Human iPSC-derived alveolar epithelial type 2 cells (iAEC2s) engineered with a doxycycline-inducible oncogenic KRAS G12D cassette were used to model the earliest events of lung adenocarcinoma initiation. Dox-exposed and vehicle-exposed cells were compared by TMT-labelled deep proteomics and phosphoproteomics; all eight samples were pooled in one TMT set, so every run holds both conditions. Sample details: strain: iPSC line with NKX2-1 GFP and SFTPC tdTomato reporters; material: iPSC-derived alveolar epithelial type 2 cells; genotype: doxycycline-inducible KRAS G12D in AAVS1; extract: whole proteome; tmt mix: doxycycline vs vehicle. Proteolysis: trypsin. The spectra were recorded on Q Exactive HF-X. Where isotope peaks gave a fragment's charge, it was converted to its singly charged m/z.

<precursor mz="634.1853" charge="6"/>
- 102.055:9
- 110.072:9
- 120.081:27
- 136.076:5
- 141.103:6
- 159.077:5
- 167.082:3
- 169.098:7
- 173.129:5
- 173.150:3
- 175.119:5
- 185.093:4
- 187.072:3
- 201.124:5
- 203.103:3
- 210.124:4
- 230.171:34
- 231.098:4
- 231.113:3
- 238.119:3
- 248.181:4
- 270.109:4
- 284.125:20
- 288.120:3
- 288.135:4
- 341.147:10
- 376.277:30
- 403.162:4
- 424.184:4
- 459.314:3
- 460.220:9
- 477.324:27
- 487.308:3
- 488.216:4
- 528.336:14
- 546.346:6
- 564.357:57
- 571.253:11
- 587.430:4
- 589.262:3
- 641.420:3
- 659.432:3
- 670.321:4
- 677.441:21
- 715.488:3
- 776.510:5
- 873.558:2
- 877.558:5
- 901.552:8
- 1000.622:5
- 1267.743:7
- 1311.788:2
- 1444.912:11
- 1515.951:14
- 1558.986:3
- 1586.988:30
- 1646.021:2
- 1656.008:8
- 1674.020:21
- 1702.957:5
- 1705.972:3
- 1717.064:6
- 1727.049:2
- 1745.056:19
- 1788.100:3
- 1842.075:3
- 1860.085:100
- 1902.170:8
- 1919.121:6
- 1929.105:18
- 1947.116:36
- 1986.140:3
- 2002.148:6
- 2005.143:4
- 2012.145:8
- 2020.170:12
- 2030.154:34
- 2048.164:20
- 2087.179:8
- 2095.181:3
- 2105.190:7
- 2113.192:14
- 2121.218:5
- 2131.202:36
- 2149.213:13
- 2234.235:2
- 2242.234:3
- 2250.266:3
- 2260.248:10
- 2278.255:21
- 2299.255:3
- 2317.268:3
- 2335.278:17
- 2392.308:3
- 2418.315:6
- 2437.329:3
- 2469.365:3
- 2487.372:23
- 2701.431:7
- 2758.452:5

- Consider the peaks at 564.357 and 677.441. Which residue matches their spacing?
  A residue mass of 113.084, that of leucine or isoleucine (L/I), matches the observed gap of 113.084.

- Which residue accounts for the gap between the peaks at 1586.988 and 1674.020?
  Delta = 87.032; match: serine (S) (residue mass 87.032).

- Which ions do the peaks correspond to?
  m/z 376.277: y1
m/z 477.324: y2
m/z 564.357: y3
m/z 677.441: y4
m/z 776.510: y5
m/z 877.558: y6
m/z 587.430: b1
m/z 715.488: b2
m/z 901.552: b4
m/z 1000.622: b5
m/z 1444.912: b7
m/z 1515.951: b8
m/z 1586.988: b9
m/z 1674.020: b10
m/z 1745.056: b11
m/z 1860.085: b12
m/z 1947.116: b13
m/z 2048.164: b14
m/z 2149.213: b15
m/z 2278.255: b16
m/z 2335.278: b17
m/z 459.314: y2-18
m/z 546.346: y3-18
m/z 659.432: y4-18
m/z 1656.008: b10-18
m/z 1727.049: b11-18
m/z 1842.075: b12-18
m/z 1929.105: b13-18
m/z 2030.154: b14-18
m/z 2131.202: b15-18
m/z 2260.248: b16-18
m/z 2317.268: b17-18
m/z 2418.315: b18-18
m/z 2701.431: b21-18
m/z 2758.452: b22-18
m/z 873.558: a4
m/z 1558.986: a9
m/z 1646.021: a10
m/z 1717.064: a11
m/z 1919.121: a13
m/z 2020.170: a14
m/z 2121.218: a15
m/z 2250.266: a16
m/z 141.103: internal PA-28
m/z 159.077: internal AS
m/z 169.098: internal PA
m/z 173.129: internal TV-28
m/z 185.093: internal TT-18
m/z 187.072: internal GE
m/z 201.124: internal TV
m/z 203.103: internal TT
m/z 231.098: internal TE
m/z 270.109: internal TEG-18
m/z 284.125: internal PAD
m/z 288.120: internal TEG
m/z 341.147: internal PADG
m/z 488.216: internal PADGF
m/z 589.262: internal PADGFT
m/z 102.055: immonium E
m/z 120.081: immonium F
m/z 230.171: intact tag

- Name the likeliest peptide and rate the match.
  (tmt)-K(tmt)QGEVSK(tmt)AASADSTTEGTPADGFTVLSTK(tmt) [99%]

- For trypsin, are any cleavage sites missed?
  2, located after K1 and K7.

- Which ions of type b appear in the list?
  b1, b2, b4, b5, b7, b8, b9, b10, b11, b12, b13, b14, b15, b16 and b17.

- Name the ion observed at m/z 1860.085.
  The m/z 1860.085 peak is b12, meaning the first 12 residues (KQGEVSKAASAD), charge 1+.